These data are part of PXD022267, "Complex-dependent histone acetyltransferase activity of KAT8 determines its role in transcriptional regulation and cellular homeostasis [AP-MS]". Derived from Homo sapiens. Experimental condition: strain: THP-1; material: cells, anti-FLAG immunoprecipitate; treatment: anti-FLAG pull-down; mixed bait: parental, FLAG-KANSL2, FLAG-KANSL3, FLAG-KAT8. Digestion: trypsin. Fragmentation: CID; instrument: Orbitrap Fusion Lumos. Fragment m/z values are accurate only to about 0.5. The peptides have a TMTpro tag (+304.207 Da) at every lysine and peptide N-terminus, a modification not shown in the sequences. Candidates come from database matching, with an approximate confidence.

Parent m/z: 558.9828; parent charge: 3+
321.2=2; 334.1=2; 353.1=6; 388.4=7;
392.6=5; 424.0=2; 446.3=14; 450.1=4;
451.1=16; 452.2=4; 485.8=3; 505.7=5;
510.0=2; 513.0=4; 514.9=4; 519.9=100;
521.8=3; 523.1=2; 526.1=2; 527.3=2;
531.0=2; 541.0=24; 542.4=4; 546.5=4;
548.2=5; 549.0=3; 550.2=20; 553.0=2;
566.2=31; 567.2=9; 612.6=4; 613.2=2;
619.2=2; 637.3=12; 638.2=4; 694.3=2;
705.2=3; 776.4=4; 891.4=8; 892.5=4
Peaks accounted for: y1 +K at 451.1; y2 +D at 566.2; y3 +A at 637.3; y4(2+) +F at 392.6; y6(2+) +AD at 485.8; b4 at 705.2; b5 +A at 776.4; b6 +D at 891.4; b6(2+) at 446.3; b7(2+) +F at 519.9; y2-H2O at 548.2; y3-H2O at 619.2; y1 M+1 at 452.2; y2 M+1 at 567.2; y3 M+1 at 638.2; b6 M+1 at 892.5
Possible peptides:
1) GPFVADFADK - 99%
PTMs: only the fixed ones
Theoretical neutral mass: 1673.9274 Da
Share of listed intensity explained: 66%
Cleavages seen: 6 of 9
Protein's organism: Homo sapiens